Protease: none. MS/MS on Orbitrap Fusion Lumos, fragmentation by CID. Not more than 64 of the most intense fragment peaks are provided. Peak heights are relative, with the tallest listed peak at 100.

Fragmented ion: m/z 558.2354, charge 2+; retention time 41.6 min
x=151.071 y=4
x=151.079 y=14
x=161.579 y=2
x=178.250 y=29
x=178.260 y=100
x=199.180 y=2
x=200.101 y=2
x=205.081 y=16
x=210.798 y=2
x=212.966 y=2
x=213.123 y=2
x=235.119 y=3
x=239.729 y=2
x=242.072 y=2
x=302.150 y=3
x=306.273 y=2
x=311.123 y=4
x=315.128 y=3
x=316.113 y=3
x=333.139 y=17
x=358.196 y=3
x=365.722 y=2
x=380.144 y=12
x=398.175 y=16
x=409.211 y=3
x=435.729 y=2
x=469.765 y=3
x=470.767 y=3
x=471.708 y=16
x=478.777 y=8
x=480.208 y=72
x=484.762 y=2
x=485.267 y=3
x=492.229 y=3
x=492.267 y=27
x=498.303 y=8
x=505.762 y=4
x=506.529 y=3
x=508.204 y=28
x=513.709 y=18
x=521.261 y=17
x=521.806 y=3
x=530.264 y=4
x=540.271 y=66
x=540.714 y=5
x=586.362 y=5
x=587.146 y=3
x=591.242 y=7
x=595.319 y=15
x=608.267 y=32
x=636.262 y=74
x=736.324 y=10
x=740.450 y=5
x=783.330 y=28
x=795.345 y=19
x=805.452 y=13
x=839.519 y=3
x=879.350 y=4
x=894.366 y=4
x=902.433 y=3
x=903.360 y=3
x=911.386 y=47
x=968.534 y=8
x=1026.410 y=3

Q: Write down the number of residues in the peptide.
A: A total of 9 residues.

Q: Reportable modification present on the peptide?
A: No.

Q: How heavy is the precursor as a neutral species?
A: M = (m/z − 1.00728) × 2 = 1114.456 Da.

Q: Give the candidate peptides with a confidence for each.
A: SEYQQFQDA - 0.99

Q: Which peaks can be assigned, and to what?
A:
205.081 → y2
315.128 → y3-H2O
316.113 → y3-NH3
333.139 → y3
380.144 → b3
480.208 → y4
508.204 → b4
591.242 → y5-NH3
608.267 → y5
636.262 → b5
736.324 → y6
783.330 → b6
894.366 → b7-NH3
911.386 → b7
1026.410 → b8

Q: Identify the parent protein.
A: Tubulin beta-1 chain (TUBB1, Q9H4B7), residues 420 to 428.

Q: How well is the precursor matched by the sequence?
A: By calculation the m/z is 558.2356, which means an error of -0.4 ppm.